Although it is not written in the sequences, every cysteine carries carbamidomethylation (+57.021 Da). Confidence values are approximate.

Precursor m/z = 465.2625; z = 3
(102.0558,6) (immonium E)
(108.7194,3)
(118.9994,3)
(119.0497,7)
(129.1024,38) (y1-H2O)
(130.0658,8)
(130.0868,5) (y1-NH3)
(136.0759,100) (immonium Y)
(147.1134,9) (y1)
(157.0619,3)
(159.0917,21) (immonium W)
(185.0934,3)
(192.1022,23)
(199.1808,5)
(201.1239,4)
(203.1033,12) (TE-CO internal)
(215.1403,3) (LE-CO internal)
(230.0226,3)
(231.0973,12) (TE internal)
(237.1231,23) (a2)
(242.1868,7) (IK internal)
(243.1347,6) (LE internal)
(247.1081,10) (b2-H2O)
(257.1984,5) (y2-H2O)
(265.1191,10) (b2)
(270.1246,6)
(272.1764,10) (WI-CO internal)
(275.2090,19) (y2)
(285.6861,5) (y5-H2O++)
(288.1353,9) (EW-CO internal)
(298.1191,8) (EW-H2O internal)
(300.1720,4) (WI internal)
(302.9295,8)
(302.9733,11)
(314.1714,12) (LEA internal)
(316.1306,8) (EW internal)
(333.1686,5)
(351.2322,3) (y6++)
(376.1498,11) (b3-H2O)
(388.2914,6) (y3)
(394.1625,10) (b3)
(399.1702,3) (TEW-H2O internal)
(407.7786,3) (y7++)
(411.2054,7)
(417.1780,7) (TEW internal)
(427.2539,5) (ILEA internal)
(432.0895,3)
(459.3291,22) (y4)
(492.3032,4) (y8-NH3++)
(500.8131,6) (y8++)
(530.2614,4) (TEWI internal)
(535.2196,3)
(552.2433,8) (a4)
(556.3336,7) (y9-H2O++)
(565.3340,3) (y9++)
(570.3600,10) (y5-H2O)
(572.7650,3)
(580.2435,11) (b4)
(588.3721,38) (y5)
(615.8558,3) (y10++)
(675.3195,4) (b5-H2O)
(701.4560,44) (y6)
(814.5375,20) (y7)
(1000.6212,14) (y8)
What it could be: {"YTEWILEAIKK": "firm"}
PTMs: none
Calculated mass: 1392.7653 Da
Mass error: +0.3 ppm
Share of listed intensity explained: 85%
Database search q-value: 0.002
Protein match: Histone acetyltransferase KAT6A (KAT6A, Q92794)
Position in protein: 9-19
Termini: one end was not made by the enzyme
Stretches of unproven order: none

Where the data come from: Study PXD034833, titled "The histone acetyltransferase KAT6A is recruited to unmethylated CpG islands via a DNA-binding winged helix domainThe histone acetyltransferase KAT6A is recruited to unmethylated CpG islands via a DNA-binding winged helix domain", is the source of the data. Species of origin: Homo sapiens. Sample conditions: strain: HEK293; material: cells; extract: FLAG immunoprecipitation. Peptides were produced with trypsin as the protease. Spectra from Q Exactive HF, fragmentation method HCD.